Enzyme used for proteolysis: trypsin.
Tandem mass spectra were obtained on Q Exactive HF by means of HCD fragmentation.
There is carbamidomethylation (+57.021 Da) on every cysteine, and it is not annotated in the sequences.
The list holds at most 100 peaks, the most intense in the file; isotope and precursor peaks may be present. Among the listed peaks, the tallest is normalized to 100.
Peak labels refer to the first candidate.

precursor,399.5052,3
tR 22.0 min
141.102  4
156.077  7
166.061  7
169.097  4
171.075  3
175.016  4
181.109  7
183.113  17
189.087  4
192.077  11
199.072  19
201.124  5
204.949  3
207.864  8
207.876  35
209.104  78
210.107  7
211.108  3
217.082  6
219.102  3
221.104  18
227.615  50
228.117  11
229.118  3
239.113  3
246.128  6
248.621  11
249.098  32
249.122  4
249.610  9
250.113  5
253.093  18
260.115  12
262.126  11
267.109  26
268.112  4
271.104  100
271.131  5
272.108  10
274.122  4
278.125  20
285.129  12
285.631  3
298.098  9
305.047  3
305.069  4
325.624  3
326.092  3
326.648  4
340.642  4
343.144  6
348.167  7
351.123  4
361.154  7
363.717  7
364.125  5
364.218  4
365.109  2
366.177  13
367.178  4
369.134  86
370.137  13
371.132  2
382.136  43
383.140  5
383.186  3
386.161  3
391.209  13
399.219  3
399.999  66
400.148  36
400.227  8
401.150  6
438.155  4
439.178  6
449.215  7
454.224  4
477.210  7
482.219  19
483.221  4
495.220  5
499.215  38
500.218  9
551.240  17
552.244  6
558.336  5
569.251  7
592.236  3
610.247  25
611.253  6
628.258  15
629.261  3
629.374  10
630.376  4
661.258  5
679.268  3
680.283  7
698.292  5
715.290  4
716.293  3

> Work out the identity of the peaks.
{"271.104": "y2", "499.215": "y4", "628.258": "y5", "715.290": "y6", "209.104": "b2", "369.134": "b3", "482.219": "b4", "569.251": "b5", "285.129": "b5++", "698.292": "b6", "253.093": "y2-H2O", "382.136": "y3-H2O", "610.247": "y5-H2O", "351.123": "b3-H2O", "551.240": "b5-H2O", "680.283": "b6-H2O", "340.642": "b6-H2O++", "181.109": "a2", "454.224": "a4", "183.113": "LS-H2O internal", "189.087": "SE-CO internal", "199.072": "SE-H2O internal", "201.124": "LS internal", "211.108": "EV-H2O internal", "217.082": "SE internal", "229.118": "EV internal", "239.113": "EH-CO internal", "246.128": "CL-CO internal", "249.098": "EH-H2O internal", "267.109": "EH internal", "274.122": "CL internal", "298.098": "HC internal", "343.144": "CLS-H2O internal", "348.167": "VEH-H2O internal", "361.154": "CLS internal", "366.177": "VEH internal", "495.220": "EVEH internal", "210.107": "b2 isotope", "268.112": "EH internal isotope", "272.108": "y2 isotope", "285.631": "b5++ isotope", "367.178": "VEH internal isotope", "370.137": "b3 isotope", "383.140": "y3-H2O isotope", "483.221": "b4 isotope", "500.218": "y4 isotope", "552.244": "b5-H2O isotope", "611.253": "y5-H2O isotope", "629.261": "y5 isotope", "716.293": "y6 isotope"}

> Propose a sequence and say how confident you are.
AHCLSEVEHD (prob. 99%)

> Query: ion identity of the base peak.
mz=271.104; ion=y2; description=the last 2 residues (HD), charge 1+

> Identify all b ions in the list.
b2, b3, b4, b5 and b6.

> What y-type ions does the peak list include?
y2, y4, y5 and y6.